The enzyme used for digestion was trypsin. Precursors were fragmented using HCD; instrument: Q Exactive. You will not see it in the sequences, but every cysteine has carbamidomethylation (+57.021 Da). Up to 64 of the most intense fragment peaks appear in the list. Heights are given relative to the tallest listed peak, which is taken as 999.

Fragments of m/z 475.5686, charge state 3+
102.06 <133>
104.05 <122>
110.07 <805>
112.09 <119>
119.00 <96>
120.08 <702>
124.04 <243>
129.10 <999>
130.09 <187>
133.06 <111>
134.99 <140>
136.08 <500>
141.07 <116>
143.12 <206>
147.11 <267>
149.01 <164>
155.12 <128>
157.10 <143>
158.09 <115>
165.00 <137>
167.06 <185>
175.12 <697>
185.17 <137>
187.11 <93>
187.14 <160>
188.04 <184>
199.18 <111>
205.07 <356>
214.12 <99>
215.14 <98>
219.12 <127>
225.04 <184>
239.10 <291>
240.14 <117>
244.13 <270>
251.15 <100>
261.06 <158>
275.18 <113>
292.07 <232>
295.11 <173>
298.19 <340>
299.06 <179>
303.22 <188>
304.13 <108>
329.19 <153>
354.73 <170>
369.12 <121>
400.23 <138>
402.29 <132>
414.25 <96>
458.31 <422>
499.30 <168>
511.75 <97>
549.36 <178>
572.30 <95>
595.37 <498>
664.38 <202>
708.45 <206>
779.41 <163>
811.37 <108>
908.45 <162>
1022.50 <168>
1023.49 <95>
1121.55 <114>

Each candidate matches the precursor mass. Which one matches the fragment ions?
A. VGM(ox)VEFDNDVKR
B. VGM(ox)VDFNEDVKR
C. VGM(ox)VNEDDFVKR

C
Matches among the b and y ions: 8 for A, 8 for B and 13 for C.

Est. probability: 0.99
Identified fragments:
m/z 175.12: y1
m/z 303.22: y2
m/z 402.29: y3
m/z 549.36: y4
m/z 275.18: y4^2+
m/z 664.38: y5
m/z 779.41: y6
m/z 908.45: y7
m/z 1022.50: y8
m/z 511.75: y8^2+
m/z 1121.55: y9
m/z 157.10: b2
m/z 304.13: b3
m/z 158.09: y1-NH3
m/z 240.14: b3-CH4SO
m/z 129.10: a2
m/z 102.06: E immonium
m/z 104.05: M immonium
m/z 112.09: R-NH3 immonium
m/z 120.08: F immonium
Looks chimeric with: SGVLHGLLR, 2+, precursor 476.29. Ions: b3 244.13, y4 458.31, y5 595.37, y6 708.45